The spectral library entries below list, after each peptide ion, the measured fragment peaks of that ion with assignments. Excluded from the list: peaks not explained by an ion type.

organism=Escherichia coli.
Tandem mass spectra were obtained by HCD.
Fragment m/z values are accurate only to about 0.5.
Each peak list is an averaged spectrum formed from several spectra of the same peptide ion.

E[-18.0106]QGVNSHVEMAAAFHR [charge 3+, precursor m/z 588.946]
240.08	40	b2
295.26	35	y2-NH3
297.22	41	b3
312.17	100	y2
459.30	69	y3
530.40	63	y4
584.85	51	y10^2
601.45	71	y5
672.42	43	y6
685.55	69	y12^2
734.50	44	b7
763.44	56	y14^2
803.41	53	y7
932.40	53	y8
962.45	52	b9
1031.54	36	y9
Probability: 99%

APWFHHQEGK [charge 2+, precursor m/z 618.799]
141.13	30	a2
147.02	7	y1
159.09	21	Imm-W
169.01	30	b2
186.10	8	y2-H2O
204.14	27	y2
299.65	6	y5^2
315.13	14	y3-H2O
355.12	23	b3
443.26	12	y4-H2O
461.26	9	y4
517.20	10	b8^2
534.76	25	y8^2
580.30	9	y5-H2O
583.34	100	y9^2
598.26	44	y5
609.89	30	parent-H2O^2
639.23	11	b5
717.34	8	y6-H2O
735.39	48	y6
736.38	8	y6 isotope
865.31	10	y7-NH3
882.36	47	y7
883.35	8	y7 isotope
904.52	9	b7
905.56	6	b7 isotope
1033.43	18	b8
1034.36	7	b8 isotope
1068.55	48	y8
1069.51	21	y8 isotope
Probability: 99%